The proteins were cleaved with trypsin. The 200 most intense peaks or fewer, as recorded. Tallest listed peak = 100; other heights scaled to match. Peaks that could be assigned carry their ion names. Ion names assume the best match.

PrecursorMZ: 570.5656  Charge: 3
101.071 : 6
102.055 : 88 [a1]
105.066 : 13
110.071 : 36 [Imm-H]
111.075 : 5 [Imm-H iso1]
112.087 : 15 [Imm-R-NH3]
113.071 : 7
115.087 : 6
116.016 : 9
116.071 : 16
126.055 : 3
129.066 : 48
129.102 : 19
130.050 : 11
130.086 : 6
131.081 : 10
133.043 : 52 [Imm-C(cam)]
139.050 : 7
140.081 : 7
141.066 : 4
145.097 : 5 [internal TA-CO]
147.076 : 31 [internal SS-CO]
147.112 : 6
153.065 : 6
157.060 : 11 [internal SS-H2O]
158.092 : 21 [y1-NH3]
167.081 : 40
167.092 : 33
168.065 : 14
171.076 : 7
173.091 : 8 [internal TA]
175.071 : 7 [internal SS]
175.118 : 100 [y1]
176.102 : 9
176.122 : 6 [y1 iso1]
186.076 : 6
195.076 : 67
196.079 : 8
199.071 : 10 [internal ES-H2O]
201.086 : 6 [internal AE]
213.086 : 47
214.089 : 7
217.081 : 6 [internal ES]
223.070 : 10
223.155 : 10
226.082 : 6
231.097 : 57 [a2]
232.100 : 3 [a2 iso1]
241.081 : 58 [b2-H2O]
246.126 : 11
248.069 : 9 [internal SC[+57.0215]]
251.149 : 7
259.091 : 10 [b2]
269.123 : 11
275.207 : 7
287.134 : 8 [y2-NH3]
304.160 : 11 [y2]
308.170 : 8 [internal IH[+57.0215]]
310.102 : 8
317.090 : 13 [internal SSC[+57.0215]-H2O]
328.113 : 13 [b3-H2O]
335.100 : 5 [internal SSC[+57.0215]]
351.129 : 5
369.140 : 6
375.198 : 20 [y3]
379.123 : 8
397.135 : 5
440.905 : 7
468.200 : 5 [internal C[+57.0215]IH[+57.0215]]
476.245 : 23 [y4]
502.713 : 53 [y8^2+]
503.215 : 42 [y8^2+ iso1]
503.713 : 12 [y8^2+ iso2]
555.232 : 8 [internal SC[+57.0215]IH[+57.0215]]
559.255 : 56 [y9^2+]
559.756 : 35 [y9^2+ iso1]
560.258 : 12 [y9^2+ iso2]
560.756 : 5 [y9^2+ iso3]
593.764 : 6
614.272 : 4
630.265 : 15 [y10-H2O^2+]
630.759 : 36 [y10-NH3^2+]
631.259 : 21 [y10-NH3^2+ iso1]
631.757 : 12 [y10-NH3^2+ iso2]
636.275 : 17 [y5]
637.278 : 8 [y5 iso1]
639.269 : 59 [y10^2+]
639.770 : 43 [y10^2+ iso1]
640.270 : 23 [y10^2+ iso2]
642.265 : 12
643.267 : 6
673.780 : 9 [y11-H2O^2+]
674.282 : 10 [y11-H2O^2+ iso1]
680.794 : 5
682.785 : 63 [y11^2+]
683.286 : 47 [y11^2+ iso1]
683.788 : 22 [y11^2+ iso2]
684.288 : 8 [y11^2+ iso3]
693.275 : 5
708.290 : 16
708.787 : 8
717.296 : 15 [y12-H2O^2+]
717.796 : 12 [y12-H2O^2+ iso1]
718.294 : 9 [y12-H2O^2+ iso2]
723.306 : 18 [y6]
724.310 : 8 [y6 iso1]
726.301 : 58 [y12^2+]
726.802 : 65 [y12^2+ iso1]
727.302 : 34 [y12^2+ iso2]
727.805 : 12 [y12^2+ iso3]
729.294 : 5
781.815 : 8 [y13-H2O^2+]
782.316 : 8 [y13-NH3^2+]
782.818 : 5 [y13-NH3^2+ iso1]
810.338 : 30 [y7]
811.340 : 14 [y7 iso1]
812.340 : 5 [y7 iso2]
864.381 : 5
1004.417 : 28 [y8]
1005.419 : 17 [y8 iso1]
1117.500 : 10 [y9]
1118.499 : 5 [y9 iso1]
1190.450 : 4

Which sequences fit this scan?
#1 EESSC[+57.0215]IH[+57.0215]SSC[+57.0215]TAER (90%)

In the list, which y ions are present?
y1, y2, y3, y4, y5, y6, y7, y8, y9, y10, y11 and y12.

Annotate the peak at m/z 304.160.
The ion y2 gives the peak at m/z 304.160; it corresponds to the last 2 residues (ER), charge 1+.